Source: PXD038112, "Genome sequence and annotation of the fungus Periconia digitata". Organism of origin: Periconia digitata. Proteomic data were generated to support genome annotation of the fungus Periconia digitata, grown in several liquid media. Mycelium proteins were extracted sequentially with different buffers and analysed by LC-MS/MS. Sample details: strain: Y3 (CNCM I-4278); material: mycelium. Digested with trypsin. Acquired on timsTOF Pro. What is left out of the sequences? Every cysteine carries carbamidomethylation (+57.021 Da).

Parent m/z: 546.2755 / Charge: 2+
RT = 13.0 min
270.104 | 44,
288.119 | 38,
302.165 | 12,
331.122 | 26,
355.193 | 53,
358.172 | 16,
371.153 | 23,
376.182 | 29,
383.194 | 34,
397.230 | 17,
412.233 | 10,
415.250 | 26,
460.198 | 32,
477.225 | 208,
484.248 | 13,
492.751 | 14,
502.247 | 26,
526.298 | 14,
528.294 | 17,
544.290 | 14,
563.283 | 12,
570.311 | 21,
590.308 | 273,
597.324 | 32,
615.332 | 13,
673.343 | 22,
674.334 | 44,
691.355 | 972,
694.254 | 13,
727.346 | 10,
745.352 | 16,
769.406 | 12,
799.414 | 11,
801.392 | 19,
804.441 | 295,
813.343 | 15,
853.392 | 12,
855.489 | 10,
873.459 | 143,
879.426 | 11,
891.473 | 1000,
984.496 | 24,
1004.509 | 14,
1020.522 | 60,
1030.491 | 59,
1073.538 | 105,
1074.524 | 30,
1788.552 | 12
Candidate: AESITITNDK
Certainty: 99%
Modifications: none | Molecular formula: C45H78N12O19 | Theoretical neutral mass: 1090.5506 Da | Precursor mass error: -13.0 ppm | Intensity explained: 85% | Backbone bonds with an ion: 7 of 9 | Protein match: Endoplasmic reticulum chaperone BiP (PDIGIT_LOCUS5104, A0A9W4U9G3) | Protein positions: 542-551 | Precursor neutral mass: 1090.536 Da | Residues the ladder does not order: N8-K10
Ion assignments: 270.104 b3-H2O | 288.119 b3 | 331.122 internal TND | 358.172 y3-H2O | 376.182 y3 | 383.194 b4-H2O | 415.250 internal SITI | 460.198 y4-NH3 | 477.225 y4 | 484.248 b5-H2O | 502.247 b5 | 590.308 y5 | 597.324 b6-H2O | 615.332 b6 | 673.343 y6-H2O | 674.334 y6-NH3 | 691.355 y6 | 804.441 y7 | 873.459 y8-H2O | 891.473 y8 | 1020.522 y9